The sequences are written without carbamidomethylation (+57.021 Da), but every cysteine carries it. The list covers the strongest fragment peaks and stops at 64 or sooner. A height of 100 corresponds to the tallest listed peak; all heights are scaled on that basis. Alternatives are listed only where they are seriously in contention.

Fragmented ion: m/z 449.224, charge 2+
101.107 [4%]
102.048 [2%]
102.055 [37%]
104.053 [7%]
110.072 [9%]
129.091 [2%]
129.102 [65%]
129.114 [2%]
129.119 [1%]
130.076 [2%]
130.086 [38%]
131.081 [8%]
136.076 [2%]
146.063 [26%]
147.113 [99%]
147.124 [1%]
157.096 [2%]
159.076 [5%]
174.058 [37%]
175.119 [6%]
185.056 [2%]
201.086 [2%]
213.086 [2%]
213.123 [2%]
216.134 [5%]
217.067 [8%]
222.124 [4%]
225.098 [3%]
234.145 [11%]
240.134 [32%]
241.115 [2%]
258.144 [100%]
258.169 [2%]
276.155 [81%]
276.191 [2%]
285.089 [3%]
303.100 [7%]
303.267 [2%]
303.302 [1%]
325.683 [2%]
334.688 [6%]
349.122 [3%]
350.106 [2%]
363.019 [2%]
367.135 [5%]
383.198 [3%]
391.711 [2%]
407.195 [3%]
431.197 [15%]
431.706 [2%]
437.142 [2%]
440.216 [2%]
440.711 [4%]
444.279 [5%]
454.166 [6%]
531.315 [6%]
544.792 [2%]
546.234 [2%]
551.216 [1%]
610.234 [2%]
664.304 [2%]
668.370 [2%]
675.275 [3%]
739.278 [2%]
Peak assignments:
- imm. K, 101.107
- imm. H, 110.072
- y1-H2O, 129.102
- y1-NH3, 130.086
- y1, 147.113
- y2-H2O, 216.134
- y2, 234.145
- y6-H2O++, 325.683
- y6++, 334.688
- b3-H2O, 349.122
- b3-NH3, 350.106
- b3, 367.135
- y7-NH3++, 383.198
- y7++, 391.711
- b4-NH3, 437.142
- prec-H2O++, 440.216
- prec-NH3++, 440.711
- y4, 444.279
- b4, 454.166
- y5, 531.315
- b5, 551.216
- b6, 664.304
- y6, 668.370
Putative peptide: DNHSPISK (very strong)
PTMs: none | Calculated mass: 896.4352 Da | Share of listed intensity explained: 40% | Backbone bonds with an ion: 7 of 7 | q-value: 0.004 | From protein: Contactin-1 (CNTN1, Q12860) | Location: 629-636 | Protein's organism: Homo sapiens

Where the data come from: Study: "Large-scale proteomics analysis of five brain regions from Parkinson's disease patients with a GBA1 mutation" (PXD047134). Organism(s): Homo sapiens. The sample: material: brain tissue; clinical group: idiopathic Parkinson's disease. Digestion was done with trypsin. Run on Q Exactive HF, fragmented with HCD.